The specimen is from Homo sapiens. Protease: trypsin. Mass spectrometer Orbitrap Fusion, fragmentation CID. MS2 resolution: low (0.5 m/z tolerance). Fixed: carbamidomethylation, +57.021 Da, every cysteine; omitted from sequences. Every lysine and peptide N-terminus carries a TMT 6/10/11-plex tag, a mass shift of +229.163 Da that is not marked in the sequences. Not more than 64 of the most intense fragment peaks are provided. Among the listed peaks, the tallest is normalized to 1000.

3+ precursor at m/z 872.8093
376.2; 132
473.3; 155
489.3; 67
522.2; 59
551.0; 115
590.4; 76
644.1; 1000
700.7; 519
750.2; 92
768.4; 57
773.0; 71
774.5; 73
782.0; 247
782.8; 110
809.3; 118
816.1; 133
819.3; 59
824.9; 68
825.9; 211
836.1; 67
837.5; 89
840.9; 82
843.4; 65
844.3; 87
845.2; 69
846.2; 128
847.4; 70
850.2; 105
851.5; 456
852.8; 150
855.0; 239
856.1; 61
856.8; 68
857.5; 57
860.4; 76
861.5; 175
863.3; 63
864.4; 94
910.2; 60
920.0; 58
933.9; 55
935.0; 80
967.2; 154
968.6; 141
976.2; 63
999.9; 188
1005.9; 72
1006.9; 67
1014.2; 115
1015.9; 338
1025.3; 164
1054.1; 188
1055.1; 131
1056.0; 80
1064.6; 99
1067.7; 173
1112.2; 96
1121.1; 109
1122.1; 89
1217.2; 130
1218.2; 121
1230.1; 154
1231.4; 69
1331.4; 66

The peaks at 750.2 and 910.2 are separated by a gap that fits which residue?
The gap amounts to 160.0; the matching residue is cysteine (C) with carbamidomethylation at residue mass 160.0.

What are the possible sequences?
AKASLNGADIYSGCCTLK, probability 99%

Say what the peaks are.
376.2  y1
750.2  y4
910.2  y5
967.2  y6
1054.1  y7
1217.2  y8
844.3  y13(2+)
522.2  b6(2+)
644.1  b9(2+)
700.7  b10(2+)
782.0  b11(2+)
933.9  b14(2+)
1014.2  b15(2+)
1064.6  b16(2+)
1121.1  b17(2+)
1025.3  b6-18
816.1  b4 or b12-18(2+)
1055.1  y7+i
1218.2  y8+i

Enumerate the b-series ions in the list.
b6, b9, b10, b11, b14, b15, b16 and b17.

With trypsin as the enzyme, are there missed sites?
The count is 1, after K2.

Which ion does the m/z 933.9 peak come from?
What appears at m/z 933.9 is b14(2+), namely the first 14 residues (AKASLNGADIYSGC), charge 2+.